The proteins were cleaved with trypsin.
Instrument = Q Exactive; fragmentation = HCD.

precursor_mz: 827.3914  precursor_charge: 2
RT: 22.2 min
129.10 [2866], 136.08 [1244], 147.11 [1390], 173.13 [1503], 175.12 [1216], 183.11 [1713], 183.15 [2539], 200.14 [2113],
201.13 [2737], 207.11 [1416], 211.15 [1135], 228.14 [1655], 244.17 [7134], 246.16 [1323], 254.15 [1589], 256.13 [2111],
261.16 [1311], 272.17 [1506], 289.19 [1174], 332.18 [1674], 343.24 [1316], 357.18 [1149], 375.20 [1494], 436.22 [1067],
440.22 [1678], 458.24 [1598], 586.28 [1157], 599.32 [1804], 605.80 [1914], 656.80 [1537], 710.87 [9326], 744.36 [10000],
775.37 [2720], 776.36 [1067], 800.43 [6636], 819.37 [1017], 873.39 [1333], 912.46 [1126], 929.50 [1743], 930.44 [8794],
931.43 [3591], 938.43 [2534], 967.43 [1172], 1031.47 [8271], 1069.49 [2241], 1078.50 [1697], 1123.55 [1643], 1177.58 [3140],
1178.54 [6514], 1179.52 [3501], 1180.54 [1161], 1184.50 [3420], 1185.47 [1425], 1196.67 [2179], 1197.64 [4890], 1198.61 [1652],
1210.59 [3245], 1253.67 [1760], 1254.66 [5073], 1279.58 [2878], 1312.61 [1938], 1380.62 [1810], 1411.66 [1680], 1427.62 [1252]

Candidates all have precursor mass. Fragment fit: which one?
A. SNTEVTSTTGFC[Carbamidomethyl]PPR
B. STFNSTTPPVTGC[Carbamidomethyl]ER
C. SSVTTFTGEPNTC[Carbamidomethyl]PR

Option: C; peptide: SSVTTFTGEPNTC[Carbamidomethyl]PR. b and y ions matched to peaks: 2 for A, 1 for B and 8 for C.

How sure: 99%
Annotation: 175.12: y1 | 256.13: b3-H2O | 272.17: y2 | 357.18: b4-H2O | 375.20: b4 | 458.24: b5-H2O | 744.36: y6 | 775.37: y14-NH3 2+ | 873.39: y7 | 1031.47: y9 | 1178.54: y10 | 1279.58: y11 | 1380.62: y12